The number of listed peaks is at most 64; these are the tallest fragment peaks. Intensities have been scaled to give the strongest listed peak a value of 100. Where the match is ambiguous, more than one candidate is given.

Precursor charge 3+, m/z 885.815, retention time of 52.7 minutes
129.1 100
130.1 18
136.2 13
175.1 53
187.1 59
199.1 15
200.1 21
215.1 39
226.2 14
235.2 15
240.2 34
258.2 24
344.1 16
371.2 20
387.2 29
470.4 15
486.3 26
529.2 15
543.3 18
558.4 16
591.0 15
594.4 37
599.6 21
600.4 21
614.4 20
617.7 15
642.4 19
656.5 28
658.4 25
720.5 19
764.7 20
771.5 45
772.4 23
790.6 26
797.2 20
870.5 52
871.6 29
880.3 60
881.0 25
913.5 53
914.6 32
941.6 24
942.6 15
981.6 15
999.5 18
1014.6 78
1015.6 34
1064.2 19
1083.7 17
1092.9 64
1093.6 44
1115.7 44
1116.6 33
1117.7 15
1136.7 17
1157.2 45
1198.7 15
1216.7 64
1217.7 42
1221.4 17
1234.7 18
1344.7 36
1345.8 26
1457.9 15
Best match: DVEKGELVAKEIQTTTGNQQVLVR
Chance of being right: 99%
PTMs: none
Species: Homo sapiens
Neutral mass: 2654.423 Da
Marked peaks: 175.1 is y1; 187.1 is a2; 215.1 is b2; 344.1 is b3; 387.2 is y3; 486.3 is y4; 529.2 is b5; 558.4 is y10²⁺; 614.4 is y5; 656.5 is b12²⁺; 658.4 is b6; 720.5 is b13²⁺ or y13-H2O²⁺; 870.5 is b8; 871.6 is b8 13C; 913.5 is y8; 914.6 is y8 13C; 941.6 is b9; 942.6 is b9 13C; 999.5 is y18²⁺; 1014.6 is y9; 1015.6 is y9 13C; 1064.2 is y19²⁺; 1083.7 is y20-H2O²⁺; 1092.9 is y20²⁺; 1115.7 is y10; 1116.6 is y10 13C; 1198.7 is b11; 1216.7 is y11; 1217.7 is y11 13C; 1221.4 is y22²⁺; 1344.7 is y12; 1345.8 is y12 13C; 1457.9 is y13

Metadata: In terms of species, the sample is from Homo sapiens. The sample: strain: HEK; material: cell lysate; extract: GFP-Trap immunoprecipitation, on-bead trypsin/LysC digest; time: 2 days after transfection. Digested with trypsin. Run on Orbitrap Fusion, fragmented with HCD. The fragment scans are low resolution (about ±0.5 m/z).